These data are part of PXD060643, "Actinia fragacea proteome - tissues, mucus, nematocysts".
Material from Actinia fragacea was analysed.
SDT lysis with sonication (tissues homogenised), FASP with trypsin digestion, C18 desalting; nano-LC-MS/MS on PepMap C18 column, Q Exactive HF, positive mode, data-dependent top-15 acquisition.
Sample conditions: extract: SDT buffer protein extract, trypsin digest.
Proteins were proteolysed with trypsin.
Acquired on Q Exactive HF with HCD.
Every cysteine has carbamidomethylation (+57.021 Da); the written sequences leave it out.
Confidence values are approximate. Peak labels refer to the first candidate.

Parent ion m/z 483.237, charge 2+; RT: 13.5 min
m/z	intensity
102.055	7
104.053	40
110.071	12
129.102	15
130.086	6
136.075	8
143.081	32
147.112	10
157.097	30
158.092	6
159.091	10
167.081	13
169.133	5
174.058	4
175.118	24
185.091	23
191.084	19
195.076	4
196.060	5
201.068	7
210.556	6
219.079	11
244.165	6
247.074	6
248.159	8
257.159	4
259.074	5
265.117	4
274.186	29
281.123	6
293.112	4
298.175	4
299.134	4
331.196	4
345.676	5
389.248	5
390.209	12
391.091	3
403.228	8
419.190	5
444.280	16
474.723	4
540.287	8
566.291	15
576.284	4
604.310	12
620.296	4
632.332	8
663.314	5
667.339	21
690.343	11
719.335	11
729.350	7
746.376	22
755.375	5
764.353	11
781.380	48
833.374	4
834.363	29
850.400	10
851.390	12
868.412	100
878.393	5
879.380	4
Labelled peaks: 868.412: y7 | 781.380: y6 | 157.097: a2 | 274.186: y2 | 175.118: y1 | 185.091: b2 | 667.339: y5 | 566.291: y4 | 167.081: b2-H2O | 851.390: y7-NH3 | 764.353: y6-NH3 | 850.400: y7-H2O | 136.075: imm Y | 403.228: y3 | 102.055: imm E | 281.123: b3-H2O | 158.092: y1-NH3 | 257.159: y2-NH3 | 299.134: b3 | 265.117: int(TY) | 474.723: precursor-NH3²⁺ | 293.112: int(YE)
ID: PSNTYEVR
Posterior probability: 0.99
Monoisotopic mass: 964.4614 Da
Intensity explained: 49%
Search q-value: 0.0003
Protein match: Calreticulin (LOC116307343, A0A6P8J0L6)
Neutral mass: 964.459 Da
Order taken from the database: none